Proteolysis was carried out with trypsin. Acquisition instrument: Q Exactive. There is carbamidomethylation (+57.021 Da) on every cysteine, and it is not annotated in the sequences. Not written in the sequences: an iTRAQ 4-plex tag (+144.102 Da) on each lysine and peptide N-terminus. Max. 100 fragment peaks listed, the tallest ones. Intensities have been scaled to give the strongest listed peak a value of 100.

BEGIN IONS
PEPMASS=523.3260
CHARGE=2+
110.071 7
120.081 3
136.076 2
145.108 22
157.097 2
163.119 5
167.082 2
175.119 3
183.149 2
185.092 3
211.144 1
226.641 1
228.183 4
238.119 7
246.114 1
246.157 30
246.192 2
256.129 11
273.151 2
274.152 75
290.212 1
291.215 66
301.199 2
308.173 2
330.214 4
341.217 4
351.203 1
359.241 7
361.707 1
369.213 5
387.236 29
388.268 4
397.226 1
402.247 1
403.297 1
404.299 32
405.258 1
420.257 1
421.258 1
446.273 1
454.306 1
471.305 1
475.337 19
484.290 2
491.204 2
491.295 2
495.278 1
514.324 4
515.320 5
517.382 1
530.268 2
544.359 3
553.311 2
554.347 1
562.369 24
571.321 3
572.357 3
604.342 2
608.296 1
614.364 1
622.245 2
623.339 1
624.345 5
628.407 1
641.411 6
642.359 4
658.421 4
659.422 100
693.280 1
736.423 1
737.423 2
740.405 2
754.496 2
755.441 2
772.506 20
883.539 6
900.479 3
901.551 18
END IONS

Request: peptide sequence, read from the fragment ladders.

Neutral precursor mass: 1044.637 Da, from m/z 523.3260 at charge 2+.

Reading from the C-terminal end, the y series starts at water plus a proton (19.018):
y1 291.215: +272.197 = K(+144.10)
y2 404.299: +113.084 = L/I
y3 475.337: +71.038 = A
y4 562.369: +87.032 = S
y5 659.422: +97.053 = P
y6 772.506: +113.084 = L/I
Step from the final y ion to the whole peptide (MH+): 273.14 = E with the terminal +144.10

b ladder, read from the N-terminal end, beginning with a proton (1.007):
b1 274.152: +273.145 = E with the terminal +144.10
b2 387.236: +113.084 = L/I
b3 484.290: +97.054 = P
b4 571.321: +87.031 = S
b5 642.359: +71.038 = A
b6 755.441: +113.082 = L/I
Gap from the last b ion to MH+ - H2O: 272.19 = K(+144.10)

Answer: the peptide is ELPSALK, with calculated mass 1044.642 Da. The mass differences alone cannot distinguish L from I.

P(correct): 0.95
Assigned peaks:
| m/z | ion |
|---|---|
| 145.11 | tag ion |
| 157.10 | int(PS-CO) |
| 167.08 | int(PS-H2O) |
| 183.15 | int(LP-CO) |
| 185.09 | int(PS) |
| 211.14 | int(LP) |
| 238.12 | int(PSA-H2O) |
| 246.16 | a1 |
| 256.13 | int(PSA) |
| 274.15 | b1 |
| 291.22 | y1 |
| 330.21 | y5++ |
| 359.24 | a2 |
| 369.21 | int(LPSA) |
| 387.24 | b2 |
| 404.30 | y2 |
| 475.34 | y3 |
| 484.29 | b3 |
| 514.32 | parent-H2O++ |
| 544.36 | y4-H2O |
| 553.31 | b4-H2O |
| 562.37 | y4 |
| 571.32 | b4 |
| 614.36 | a5 |
| 624.35 | b5-H2O |
| 641.41 | y5-H2O |
| 642.36 | b5 |
| 659.42 | y5 |
| 754.50 | y6-H2O |
| 755.44 | b6 |
| 772.51 | y6 |